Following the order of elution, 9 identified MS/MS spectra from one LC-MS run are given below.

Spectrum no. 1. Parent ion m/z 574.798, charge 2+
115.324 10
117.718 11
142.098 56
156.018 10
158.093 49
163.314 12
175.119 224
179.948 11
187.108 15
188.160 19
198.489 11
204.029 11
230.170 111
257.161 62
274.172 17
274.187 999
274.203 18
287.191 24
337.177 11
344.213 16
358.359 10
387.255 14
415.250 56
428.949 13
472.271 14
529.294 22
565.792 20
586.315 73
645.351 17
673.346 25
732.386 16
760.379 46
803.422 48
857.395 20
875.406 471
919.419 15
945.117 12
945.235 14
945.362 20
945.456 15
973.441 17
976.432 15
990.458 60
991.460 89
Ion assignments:
mz,ion
175.119,y1 +R
274.187,y2 +V
287.191,b1 +[+229.1629]-G
344.213,b2 +G
415.250,b3 +A
472.271,b4 +G
529.294,b5 +G
586.315,b6 +G
673.346,b7 +S
760.379,b8 +S
875.406,b9 +D
158.093,y1-NH3
257.161,y2-NH3
857.395,b9-H2O
387.255,a3
645.351,a7
732.386,a8
565.792,p-H2O++
230.170,cleaved tag
Sequence: [+229.1629]-GGAGGGSSDVR, 99%

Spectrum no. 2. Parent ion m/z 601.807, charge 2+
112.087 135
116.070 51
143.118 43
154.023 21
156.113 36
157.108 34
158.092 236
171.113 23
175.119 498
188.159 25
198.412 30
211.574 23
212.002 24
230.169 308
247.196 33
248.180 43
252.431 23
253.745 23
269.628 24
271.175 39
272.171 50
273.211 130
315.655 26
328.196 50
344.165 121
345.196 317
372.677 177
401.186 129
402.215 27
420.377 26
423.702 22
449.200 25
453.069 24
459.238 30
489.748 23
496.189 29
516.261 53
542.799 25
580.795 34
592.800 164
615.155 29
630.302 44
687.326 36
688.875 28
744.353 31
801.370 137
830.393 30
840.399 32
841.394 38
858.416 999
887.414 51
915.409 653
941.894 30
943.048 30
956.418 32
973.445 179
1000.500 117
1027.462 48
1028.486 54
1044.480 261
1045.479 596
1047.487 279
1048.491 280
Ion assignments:
mz,ion
175.119,y1 +R
858.416,y12
345.196,b1 +[+229.1629]-D
402.215,b2 +G
459.238,b3 +G
516.261,b4 +G
630.302,b6 +GG
687.326,b7 +G
744.353,b8 +G
801.370,b9 +G
915.409,b11 +GG
1028.486,b12 +L
157.108,y1-H2O
158.092,y1-NH3
271.175,y2-NH3
328.196,y3-NH3
841.394,y12-NH3
887.414,a11
1000.500,a12
592.800,p-H2O++
143.118,internal GL-CO
171.113,internal GL
112.087,imm(R-NH3)
230.169,cleaved tag
Sequence: [+229.1629]-DGGGGGGGGGGLR, 95%

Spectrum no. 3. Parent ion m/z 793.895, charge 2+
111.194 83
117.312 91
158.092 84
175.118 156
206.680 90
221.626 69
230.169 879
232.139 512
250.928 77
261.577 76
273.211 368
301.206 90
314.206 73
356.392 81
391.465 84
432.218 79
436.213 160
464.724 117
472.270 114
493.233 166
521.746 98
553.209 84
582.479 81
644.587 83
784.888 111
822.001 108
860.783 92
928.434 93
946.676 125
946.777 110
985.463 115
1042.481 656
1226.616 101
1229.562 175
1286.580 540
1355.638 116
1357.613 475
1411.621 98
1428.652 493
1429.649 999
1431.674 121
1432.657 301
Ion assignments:
mz,ion
175.118,y1 +R
232.139,y2 +G
432.218,y4 +AE
1229.562,y17
1286.580,y18 +G
301.206,b1 +[+229.1629]-A
472.270,b4 +GGG
928.434,b12
985.463,b13 +G
1042.481,b14 +G
1226.616,b16 +IA
1355.638,b17 +E
158.092,y1-NH3
273.211,a1
784.888,p-H2O++
230.169,cleaved tag
Sequence: [+229.1629]-AGGGGGGGGGGGGGIAEGR, 98%

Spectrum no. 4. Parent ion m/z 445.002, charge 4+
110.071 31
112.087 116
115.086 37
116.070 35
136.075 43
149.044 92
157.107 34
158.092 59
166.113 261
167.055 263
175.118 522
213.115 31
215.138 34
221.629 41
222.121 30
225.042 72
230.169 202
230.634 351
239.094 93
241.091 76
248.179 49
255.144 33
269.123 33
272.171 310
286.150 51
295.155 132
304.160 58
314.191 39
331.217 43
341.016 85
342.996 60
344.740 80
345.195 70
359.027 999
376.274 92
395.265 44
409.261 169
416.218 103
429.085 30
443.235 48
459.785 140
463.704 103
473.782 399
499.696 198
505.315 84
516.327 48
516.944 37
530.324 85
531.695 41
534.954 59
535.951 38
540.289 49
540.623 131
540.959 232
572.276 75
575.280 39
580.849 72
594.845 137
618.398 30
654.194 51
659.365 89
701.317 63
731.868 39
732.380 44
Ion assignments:
mz,ion
175.118,y1 +R
166.113,y2++ +R
230.634,y3++ +E
295.155,y4++ +E
416.218,y6++ +LE
331.217,b1 +[+229.1629]-T
344.740,b2++ +K[+229.1629]
409.261,b3++ +E
473.782,b4++ +E
530.324,b5++ +L
594.845,b6++ +E
659.365,b7++ +E
157.107,y1-H2O
158.092,y1-NH3
314.191,y2-NH3
443.235,y3-NH3
221.629,y3-H2O++
222.121,y3-NH3++
572.276,y4-NH3
286.150,y4-H2O++
701.317,y5-NH3
112.087,imm(R-NH3)
230.169,cleaved tag
Sequence: [+229.1629]-TK[+229.1629]EELEEERR, 99%

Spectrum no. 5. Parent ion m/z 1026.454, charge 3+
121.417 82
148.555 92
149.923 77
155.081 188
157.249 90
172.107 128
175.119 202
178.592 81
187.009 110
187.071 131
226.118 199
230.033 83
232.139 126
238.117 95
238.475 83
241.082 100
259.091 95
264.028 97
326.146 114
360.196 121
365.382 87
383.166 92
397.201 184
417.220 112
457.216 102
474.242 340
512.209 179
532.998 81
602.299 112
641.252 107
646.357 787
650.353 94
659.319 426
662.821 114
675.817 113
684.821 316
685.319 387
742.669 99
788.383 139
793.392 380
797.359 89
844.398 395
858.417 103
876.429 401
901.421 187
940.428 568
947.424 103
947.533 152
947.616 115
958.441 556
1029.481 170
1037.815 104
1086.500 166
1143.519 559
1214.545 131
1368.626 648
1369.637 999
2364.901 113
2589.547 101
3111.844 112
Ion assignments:
mz,ion
175.119,y1 +R
232.139,y2 +G
360.196,y4 +GA
417.220,y5 +G
474.242,y6 +G
602.299,y8 +GA
659.319,y9 +G
844.398,y12 +GGA
901.421,y13 +G
958.441,y14 +G
1029.481,y15 +A
1086.500,y16 +G
1143.519,y17 +G
1214.545,y18 +A
1368.626,y20 +PG
684.821,y20++
646.357,b4
793.392,b5 +M[+15.9949]
940.428,b6 +M[+15.9949]
457.216,y6-NH3
876.429,b6-CH4SO
155.081,internal PG
187.071,internal GE
226.118,internal PGA
241.082,internal EE-H2O
259.091,internal EE
326.146,internal PGGGG
383.166,internal PGGGGG
685.319,y20++ M+1
1369.637,y20 M+1
Sequence: [+229.1629]-VTTDM[+15.9949]M[+15.9949]PGGGGGEEEPGAGGAGGGGAGGAGGGAGR, 99%

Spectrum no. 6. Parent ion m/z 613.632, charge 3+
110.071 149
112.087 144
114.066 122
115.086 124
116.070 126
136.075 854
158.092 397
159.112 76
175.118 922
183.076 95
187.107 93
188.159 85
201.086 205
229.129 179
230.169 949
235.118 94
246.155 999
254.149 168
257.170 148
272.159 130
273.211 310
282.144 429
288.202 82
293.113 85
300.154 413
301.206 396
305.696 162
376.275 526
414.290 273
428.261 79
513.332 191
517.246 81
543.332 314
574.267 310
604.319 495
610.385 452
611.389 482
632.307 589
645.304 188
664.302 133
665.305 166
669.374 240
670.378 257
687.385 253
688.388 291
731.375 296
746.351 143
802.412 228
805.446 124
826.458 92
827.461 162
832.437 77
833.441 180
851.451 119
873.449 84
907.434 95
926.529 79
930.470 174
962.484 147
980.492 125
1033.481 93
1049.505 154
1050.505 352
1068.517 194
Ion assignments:
mz,ion
175.118,y1 +R
517.246,y7
574.267,y8 +G
645.304,y9 +A
746.351,y10 +T
301.206,b1 +[+229.1629]-A
632.307,b4 +SED
731.375,b5 +V
802.412,b6 +A
873.449,b7 +A
930.470,b8 +G
158.092,y1-NH3
273.211,a1
112.087,imm(R-NH3)
136.075,imm(Y)
230.169,cleaved tag
Sequence: [+229.1629]-ASEDVAAGYTAGGGGGGGR, 99%

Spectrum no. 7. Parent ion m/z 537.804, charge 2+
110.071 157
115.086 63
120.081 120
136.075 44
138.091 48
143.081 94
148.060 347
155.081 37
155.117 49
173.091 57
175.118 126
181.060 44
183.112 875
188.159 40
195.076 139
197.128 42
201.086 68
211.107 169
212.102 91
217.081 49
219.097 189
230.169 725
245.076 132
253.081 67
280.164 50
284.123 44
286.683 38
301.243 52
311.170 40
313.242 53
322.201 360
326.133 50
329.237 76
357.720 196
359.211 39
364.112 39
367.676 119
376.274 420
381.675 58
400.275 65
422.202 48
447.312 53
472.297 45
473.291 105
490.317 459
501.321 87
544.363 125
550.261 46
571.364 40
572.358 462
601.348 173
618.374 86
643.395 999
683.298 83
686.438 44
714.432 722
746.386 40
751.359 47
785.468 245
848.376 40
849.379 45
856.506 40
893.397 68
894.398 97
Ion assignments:
mz,ion
148.060,y1 +E
219.097,y2 +A
329.237,b1 +[+229.1629]-V
400.275,b2 +A
501.321,b3 +T
572.358,b4 +A
643.395,b5 +A
714.432,b6 +A
785.468,b7 +A
856.506,b8 +A
201.086,y2-H2O
301.243,a1
544.363,a4
686.438,a6
230.169,cleaved tag
Sequence: [+229.1629]-VATAAAAAAE, 99%

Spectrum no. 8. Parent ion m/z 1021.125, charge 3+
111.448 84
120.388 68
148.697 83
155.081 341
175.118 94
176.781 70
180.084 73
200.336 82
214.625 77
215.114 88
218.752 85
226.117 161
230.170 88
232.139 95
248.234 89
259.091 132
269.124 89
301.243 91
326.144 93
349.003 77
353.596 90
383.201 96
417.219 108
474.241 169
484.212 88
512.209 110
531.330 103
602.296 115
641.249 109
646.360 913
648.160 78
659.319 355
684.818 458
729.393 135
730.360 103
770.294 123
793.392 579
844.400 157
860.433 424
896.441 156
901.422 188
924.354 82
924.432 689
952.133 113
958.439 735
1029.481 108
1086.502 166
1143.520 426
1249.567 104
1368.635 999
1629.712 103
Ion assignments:
mz,ion
175.118,y1 +R
232.139,y2 +G
417.219,y5 +GGA
474.241,y6 +G
602.296,y8 +GA
659.319,y9 +G
730.360,y10 +A
844.400,y12 +GG
901.422,y13 +G
958.439,y14 +G
1029.481,y15 +A
1086.502,y16 +G
1143.520,y17 +G
1368.635,y20 +PGA
684.818,y20++
531.330,b3 +[+229.1629]-VTT
646.360,b4 +D
793.392,b5 +M[+15.9949]
924.432,b6 +M
1249.567,b11
215.114,y2-NH3
729.393,b5-CH4SO
860.433,b6-CH4SO
1629.712,b15-CH4SO
301.243,a1
896.441,a6
155.081,internal PG
226.117,internal PGA
259.091,internal EE
269.124,internal PGGG
326.144,internal PGGGG
230.170,cleaved tag
Sequence: [+229.1629]-VTTDM[+15.9949]MPGGGGGEEEPGAGGAGGGGAGGAGGGAGR, 98%

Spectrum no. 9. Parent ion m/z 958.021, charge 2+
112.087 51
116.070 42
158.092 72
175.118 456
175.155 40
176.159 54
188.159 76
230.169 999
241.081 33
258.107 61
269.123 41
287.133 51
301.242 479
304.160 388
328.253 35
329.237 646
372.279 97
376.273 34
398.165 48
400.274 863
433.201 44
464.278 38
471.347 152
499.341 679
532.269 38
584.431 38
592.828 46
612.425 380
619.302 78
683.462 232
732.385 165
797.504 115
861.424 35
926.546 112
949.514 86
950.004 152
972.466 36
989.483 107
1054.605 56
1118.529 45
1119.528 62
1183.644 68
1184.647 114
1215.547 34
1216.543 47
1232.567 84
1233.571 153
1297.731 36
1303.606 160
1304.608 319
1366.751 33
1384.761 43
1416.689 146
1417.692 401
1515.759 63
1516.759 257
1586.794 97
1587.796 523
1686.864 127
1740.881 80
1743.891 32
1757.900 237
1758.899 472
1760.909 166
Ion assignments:
mz,ion
175.118,y1 +R
304.160,y2 +E
433.201,y3 +E
532.269,y4 +V
619.302,y5 +S
732.385,y6 +L
861.424,y7 +E
989.483,y8 +Q
1118.529,y9 +E
1232.567,y10 +N
1303.606,y11 +A
1416.689,y12 +L
1515.759,y13 +V
1586.794,y14 +A
329.237,b1 +[+229.1629]-V
400.274,b2 +A
499.341,b3 +V
612.425,b4 +L
683.462,b5 +A
797.504,b6 +N
926.546,b7 +E
1054.605,b8 +Q
1183.644,b9 +E
158.092,y1-NH3
287.133,y2-NH3
972.466,y8-NH3
1215.547,y10-NH3
301.242,a1
372.279,a2
471.347,a3
584.431,a4
258.107,internal EQ
112.087,imm(R-NH3)
230.169,cleaved tag
1119.528,y9 M+1
1216.543,y10-NH3 M+1
Sequence: [+229.1629]-VAVLANEQELSVEER, 99%

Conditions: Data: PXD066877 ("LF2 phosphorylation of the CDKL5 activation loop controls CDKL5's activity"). The sample was sourced from Chlamydomonas reinhardtii. Conditions of this sample: method: TMT 6-plex, Q Exactive Plus. enzyme=trypsin. The data were collected using HCD fragmentation.